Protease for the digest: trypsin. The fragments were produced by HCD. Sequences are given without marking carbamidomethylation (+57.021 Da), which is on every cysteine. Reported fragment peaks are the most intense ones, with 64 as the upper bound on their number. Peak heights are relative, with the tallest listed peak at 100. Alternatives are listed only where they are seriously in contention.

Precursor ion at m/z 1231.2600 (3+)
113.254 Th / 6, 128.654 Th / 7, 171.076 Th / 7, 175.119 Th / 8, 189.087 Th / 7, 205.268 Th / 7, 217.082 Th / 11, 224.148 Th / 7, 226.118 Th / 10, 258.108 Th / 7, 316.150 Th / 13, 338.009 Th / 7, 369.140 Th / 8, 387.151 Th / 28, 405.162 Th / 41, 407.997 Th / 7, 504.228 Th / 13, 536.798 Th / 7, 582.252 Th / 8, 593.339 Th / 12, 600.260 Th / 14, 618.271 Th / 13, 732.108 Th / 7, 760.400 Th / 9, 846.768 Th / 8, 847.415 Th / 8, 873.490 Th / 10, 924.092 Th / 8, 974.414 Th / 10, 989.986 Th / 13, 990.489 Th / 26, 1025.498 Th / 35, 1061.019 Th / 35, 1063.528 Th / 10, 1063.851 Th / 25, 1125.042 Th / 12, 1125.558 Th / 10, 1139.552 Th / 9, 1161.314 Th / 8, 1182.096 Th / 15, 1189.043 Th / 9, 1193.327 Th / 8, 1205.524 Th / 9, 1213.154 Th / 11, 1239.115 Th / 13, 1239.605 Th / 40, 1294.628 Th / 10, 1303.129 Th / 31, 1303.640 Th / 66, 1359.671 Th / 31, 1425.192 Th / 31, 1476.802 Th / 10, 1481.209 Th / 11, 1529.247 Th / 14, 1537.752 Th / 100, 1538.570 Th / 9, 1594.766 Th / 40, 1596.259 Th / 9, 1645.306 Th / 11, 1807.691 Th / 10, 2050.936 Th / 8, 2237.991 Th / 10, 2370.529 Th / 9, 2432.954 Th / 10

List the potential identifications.
STSEVNPQMLQDLQAAGFDEDMVIQALQKTNNR, 99%

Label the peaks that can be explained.
171.076 b2-H2O, 175.119 y1, 189.087 b2, 217.082 internal SE, 226.118 internal PQ, 258.108 b3-H2O, 316.150 internal SEV, 387.151 b4-H2O, 405.162 b4, 504.228 b5, 536.798 y9(2+), 593.339 y10(2+), 600.260 b6-H2O, 618.271 b6, 760.400 y6, 873.490 y7, 974.414 b9, 989.986 y17(2+), 990.489 y17(2+) isotope, 1025.498 y18(2+), 1061.019 y19(2+), 1125.042 y20(2+), 1139.552 y30(3+), 1239.115 y22(2+), 1294.628 y23-NH3(2+), 1303.129 y23(2+), 1303.640 y23(2+) isotope, 1359.671 y24(2+), 1425.192 y25(2+), 1529.247 y27-NH3(2+), 1537.752 y27(2+), 1594.766 b29(2+), 1645.306 b30(2+)